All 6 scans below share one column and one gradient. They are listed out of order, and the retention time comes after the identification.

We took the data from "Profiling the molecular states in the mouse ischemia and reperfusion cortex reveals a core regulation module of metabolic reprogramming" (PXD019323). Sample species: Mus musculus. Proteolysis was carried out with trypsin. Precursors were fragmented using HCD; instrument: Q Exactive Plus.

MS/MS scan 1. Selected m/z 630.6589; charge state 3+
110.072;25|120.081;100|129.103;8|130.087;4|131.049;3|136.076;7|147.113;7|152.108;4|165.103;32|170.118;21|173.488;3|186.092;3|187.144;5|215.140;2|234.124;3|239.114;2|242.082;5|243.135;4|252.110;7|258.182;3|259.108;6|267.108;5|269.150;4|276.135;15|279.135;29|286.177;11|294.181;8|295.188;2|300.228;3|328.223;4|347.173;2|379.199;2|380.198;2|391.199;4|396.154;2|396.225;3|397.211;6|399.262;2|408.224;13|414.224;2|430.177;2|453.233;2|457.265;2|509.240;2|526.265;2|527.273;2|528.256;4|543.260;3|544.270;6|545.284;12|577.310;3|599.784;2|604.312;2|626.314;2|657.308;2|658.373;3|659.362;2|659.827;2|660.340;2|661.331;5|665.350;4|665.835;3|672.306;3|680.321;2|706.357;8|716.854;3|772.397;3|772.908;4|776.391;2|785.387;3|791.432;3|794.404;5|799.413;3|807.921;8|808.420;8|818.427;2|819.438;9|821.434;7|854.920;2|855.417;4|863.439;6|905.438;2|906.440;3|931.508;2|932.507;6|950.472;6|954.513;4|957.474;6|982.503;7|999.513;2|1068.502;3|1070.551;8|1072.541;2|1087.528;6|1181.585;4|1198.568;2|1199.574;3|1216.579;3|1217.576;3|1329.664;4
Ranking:
1. FQAK(hib)LEHEYIHNFK, probability 0.90
Peak assignments: imm H at 110.072; imm F at 120.081; y1-H2O at 129.103; y1-NH3 at 130.087; imm Y at 136.076; y1 at 147.113; int. LE-CO at 215.140; int. EH-CO at 239.114; int. LE at 243.135; int. HN at 252.110; int. AK(hib)-CO at 258.182; b2-NH3 at 259.108; int. EH at 267.108; b2 at 276.135; int. AK(hib) at 286.177; y2 at 294.181; int. K(hib)L-CO at 300.228; int. K(hib)L at 328.223; b3 at 347.173; y3-NH3 at 391.199; int. EHE at 396.154; int. AK(hib)L at 399.262; y3 at 408.224; int. K(hib)LE at 457.265; int. LEHE at 509.240; b8-H2O^2+ at 526.265; y4-H2O at 527.273; y4-NH3 at 528.256; int. HEYI at 543.260; y8^2+ at 544.270; y4 at 545.284; y9-H2O^2+ at 599.784; y5 at 658.373; y11^2+ at 772.397; y12-NH3^2+ at 799.413; y12^2+ at 807.921; y12^2+ M+1 at 808.420; y6 at 821.434; y7 at 950.472; y8 at 1087.528; y9-H2O at 1198.568; y9-H2O M+1 at 1199.574; y9 at 1216.579; y9 M+1 at 1217.576; y10 at 1329.664
Eluted at 22.8 min

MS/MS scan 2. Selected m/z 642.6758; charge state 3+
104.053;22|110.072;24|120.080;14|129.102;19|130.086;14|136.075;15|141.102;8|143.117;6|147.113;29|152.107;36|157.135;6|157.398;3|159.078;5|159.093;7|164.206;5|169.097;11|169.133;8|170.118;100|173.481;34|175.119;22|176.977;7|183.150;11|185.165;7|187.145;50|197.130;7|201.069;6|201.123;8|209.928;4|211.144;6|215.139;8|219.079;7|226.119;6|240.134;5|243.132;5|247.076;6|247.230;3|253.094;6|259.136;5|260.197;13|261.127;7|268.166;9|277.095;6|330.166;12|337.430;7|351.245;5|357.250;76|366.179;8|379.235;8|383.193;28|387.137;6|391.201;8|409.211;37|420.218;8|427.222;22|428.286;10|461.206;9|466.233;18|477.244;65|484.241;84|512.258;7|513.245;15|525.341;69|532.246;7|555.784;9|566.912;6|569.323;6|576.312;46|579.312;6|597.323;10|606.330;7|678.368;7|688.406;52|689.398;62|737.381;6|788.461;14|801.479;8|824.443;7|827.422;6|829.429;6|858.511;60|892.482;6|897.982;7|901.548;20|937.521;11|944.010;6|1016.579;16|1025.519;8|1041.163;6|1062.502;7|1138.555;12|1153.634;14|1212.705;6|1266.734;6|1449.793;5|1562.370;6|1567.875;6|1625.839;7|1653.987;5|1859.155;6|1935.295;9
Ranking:
1. MDK(hib)AQIHDLVLVGGSTR, probability 0.90
Peak assignments: imm M at 104.053; imm H at 110.072; y1 at 175.119; a2 at 219.079; b2 at 247.076; y2-NH3 at 259.136; int. IHD at 366.179; y4 at 420.218; b3 at 461.206; y5 at 477.244; b8^2+ at 513.245; b4 at 532.246; y6 at 576.312; y7 at 689.398; y8 at 788.461; y16^2+ at 897.982; y9 at 901.548; y10 at 1016.579; b9 at 1138.555; y11 at 1153.634; y12 at 1266.734; b12 at 1449.793
Eluted at 32.2 min

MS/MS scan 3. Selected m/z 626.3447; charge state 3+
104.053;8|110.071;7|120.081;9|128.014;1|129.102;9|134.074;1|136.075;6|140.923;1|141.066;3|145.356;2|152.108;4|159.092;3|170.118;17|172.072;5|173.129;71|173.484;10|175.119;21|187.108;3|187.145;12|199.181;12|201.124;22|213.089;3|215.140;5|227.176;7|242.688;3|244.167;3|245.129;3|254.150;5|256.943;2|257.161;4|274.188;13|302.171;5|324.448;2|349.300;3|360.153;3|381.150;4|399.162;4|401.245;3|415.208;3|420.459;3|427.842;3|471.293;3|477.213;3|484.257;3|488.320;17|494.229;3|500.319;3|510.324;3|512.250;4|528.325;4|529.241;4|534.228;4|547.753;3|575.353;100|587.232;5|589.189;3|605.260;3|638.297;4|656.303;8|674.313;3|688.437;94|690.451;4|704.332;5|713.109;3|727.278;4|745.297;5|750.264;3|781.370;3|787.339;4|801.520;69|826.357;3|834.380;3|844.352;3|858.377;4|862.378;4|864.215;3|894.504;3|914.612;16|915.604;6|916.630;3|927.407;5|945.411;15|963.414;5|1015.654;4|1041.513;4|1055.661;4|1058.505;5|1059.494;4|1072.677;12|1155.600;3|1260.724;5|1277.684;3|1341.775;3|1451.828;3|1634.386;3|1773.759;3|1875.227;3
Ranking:
1. SLGGGTGSGMGTLLISK(hib)VR, probability 0.90
Peak assignments: imm M at 104.053; int. GGG at 172.072; a2 at 173.129; y1 at 175.119; int. TL-CO at 187.145; int. LL-CO at 199.181; b2 at 201.124; int. TL at 215.140; int. LL at 227.176; y2-NH3 at 257.161; y2 at 274.188; int. SK(hib) at 302.171; y3-NH3 at 471.293; y3 at 488.320; b7-H2O at 512.250; y9-NH3^2+ at 528.325; y4 at 575.353; b9-H2O at 656.303; b9 at 674.313; y5 at 688.437; b10-H2O at 787.339; y6 at 801.520; a11 at 834.380; b11 at 862.378; y7 at 914.612; b12-H2O at 945.411; b12 at 963.414; y8 at 1015.654; b13-H2O at 1058.505; y9 at 1072.677
Eluted at 39.1 min

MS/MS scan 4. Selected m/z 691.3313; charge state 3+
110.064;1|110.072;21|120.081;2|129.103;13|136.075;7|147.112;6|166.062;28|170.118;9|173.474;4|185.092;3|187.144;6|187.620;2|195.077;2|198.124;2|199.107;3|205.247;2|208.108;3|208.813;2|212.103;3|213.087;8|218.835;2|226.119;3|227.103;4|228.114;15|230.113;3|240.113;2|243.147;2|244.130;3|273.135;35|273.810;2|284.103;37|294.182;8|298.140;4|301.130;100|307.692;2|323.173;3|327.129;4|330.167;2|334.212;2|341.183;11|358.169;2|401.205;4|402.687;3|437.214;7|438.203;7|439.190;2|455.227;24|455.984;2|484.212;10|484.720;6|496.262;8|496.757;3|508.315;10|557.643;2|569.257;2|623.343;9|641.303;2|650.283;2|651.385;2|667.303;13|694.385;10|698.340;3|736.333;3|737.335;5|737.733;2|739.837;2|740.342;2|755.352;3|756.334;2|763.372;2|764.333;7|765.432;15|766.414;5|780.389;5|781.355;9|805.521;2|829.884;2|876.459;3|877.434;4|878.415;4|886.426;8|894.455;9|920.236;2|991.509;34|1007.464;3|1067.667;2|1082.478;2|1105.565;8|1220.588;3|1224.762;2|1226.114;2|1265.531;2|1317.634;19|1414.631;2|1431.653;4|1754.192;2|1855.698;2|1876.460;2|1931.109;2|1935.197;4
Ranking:
1. YHPDKNPDNPEAADK(hib)FK, probability 0.90
Peak assignments: imm H at 110.072; imm F at 120.081; y1-H2O at 129.103; imm Y at 136.075; y1 at 147.112; int. PD-CO at 185.092; int. PE-CO at 199.107; int. NP at 212.103; int. PD at 213.087; int. PE at 227.103; int. KN at 243.147; int. DK at 244.130; a2 at 273.135; y2 at 294.182; int. PEA at 298.140; b2 at 301.130; int. NPD at 327.129; int. DK(hib) at 330.167; int. PDK at 341.183; int. ADK(hib) at 401.205; int. PDKN at 455.227; b8^2+ at 484.212; y8^2+ at 496.262; y3 at 508.315; y4 at 623.343; b5 at 641.303; int. PDKNPD at 667.303; y5 at 694.385; int. PEAADK(hib) at 698.340; b6-H2O at 737.335; b6 at 755.352; y13^2+ at 780.389; y7-H2O at 876.459; y7-NH3 at 877.434; y15^2+ at 886.426; y7 at 894.455; y8 at 991.509; y9 at 1105.565; y10 at 1220.588; y11 at 1317.634; y12-NH3 at 1414.631; y12 at 1431.653
Eluted at 13.6 min

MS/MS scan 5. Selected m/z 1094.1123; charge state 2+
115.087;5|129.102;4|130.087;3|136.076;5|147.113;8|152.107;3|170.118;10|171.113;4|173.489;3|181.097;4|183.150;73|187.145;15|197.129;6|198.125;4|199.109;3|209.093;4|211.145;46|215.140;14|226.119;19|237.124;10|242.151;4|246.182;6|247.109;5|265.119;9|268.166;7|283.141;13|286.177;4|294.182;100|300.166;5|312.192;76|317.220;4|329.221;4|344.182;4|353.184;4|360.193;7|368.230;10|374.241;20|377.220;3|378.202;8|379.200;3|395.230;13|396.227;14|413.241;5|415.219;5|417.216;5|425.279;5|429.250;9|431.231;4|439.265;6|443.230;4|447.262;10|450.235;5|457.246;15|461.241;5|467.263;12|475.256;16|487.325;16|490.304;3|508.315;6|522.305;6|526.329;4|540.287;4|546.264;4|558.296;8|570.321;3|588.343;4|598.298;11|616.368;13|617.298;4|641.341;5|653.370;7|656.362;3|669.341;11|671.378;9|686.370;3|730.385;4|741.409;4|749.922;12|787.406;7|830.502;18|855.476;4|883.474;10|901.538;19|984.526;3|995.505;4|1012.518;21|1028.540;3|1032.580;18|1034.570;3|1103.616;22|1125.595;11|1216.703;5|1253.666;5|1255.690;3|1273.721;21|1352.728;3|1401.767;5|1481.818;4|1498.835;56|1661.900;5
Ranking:
1. LTPITYPQGLAMAK(hib)EIGAVK, probability 0.90
Peak assignments: y1-H2O at 129.102; y1-NH3 at 130.087; imm Y at 136.076; y1 at 147.113; int. GL at 171.113; int. TP-H2O at 181.097; int. PI-CO at 183.150; a2 at 187.145; b2-H2O at 197.129; int. PQ-CO at 198.125; int. TP at 199.109; int. PI at 211.145; b2 at 215.140; int. PQ at 226.119; int. TY-CO at 237.124; int. GLA at 242.151; y2 at 246.182; int. TY-H2O at 247.109; int. TY at 265.119; int. PQG at 283.141; int. AK(hib) at 286.177; b3-H2O at 294.182; b3 at 312.192; y3 at 317.220; int. K(hib)E at 344.182; int. ITY-H2O at 360.193; y4 at 374.241; int. ITY at 378.202; int. PQGL at 396.227; int. TPIT at 413.241; int. AK(hib)E at 415.219; int. MAK(hib) at 417.216; b4 at 425.279; int. PQGLA at 467.263; int. PITY at 475.256; y5 at 487.325; b5-H2O at 508.315; b5 at 526.329; int. MAK(hib)E at 546.264; y6 at 616.368; b6-H2O at 671.378; y14-NH3^2+ at 741.409; y14^2+ at 749.922; y7 at 830.502; y8 at 901.538; y9 at 1032.580; y10 at 1103.616; y11 at 1216.703; y12 at 1273.721; y14-NH3 at 1481.818; y14 at 1498.835; y15 at 1661.900
Eluted at 45.6 min

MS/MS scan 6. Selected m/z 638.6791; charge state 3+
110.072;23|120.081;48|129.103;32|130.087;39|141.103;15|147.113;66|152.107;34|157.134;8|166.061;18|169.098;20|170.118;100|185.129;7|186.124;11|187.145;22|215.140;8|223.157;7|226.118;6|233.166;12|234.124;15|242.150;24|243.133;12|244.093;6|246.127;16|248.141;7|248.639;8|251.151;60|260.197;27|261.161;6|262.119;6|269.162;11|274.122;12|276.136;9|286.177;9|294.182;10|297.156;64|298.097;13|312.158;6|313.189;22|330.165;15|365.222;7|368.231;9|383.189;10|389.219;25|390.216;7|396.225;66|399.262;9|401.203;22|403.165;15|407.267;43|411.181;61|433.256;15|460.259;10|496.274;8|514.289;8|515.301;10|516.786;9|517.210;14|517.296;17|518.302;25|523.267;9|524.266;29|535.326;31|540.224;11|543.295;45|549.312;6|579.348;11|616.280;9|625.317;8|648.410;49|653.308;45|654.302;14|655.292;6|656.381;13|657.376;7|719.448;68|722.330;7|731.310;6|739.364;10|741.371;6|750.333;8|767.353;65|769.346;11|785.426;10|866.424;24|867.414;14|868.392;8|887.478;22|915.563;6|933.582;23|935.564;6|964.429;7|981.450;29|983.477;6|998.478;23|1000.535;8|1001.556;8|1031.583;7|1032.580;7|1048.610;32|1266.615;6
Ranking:
1. IHC(cam)LENVDK(hib)ALQFLK, probability 0.90
Peak assignments: imm H at 110.072; imm F at 120.081; y1-H2O at 129.103; y1-NH3 at 130.087; y1 at 147.113; int. AL-CO at 157.134; int. AL at 185.129; int. LE-CO at 215.140; a2 at 223.157; int. FL-CO at 233.166; int. LQ at 242.150; int. LE at 243.133; int. EN at 244.093; int. C(cam)L-CO at 246.127; int. QF-CO at 248.141; b2 at 251.151; y2 at 260.197; int. FL at 261.161; int. C(cam)L at 274.122; int. QF at 276.136; int. K(hib)A at 286.177; int. HC(cam) at 298.097; int. ALQ at 313.189; int. DK(hib) at 330.165; a3 at 383.189; int. LQF at 389.219; int. K(hib)AL at 399.262; int. DK(hib)A at 401.203; int. C(cam)LE at 403.165; y3 at 407.267; b3 at 411.181; int. ALQF at 460.259; a4 at 496.274; int. DK(hib)AL at 514.289; int. C(cam)LEN at 517.210; y4-NH3 at 518.302; b4 at 524.266; y4 at 535.326; int. HC(cam)LE at 540.224; a5 at 625.317; y5 at 648.410; b5 at 653.308; y6 at 719.448; b6-NH3 at 750.333; b6 at 767.353; b7 at 866.424; y7 at 933.582; b8-NH3 at 964.429; b8 at 981.450; y8-NH3 at 1031.583; y8-NH3 M+1 at 1032.580; y8 at 1048.610; b10 at 1266.615
Eluted at 39.2 min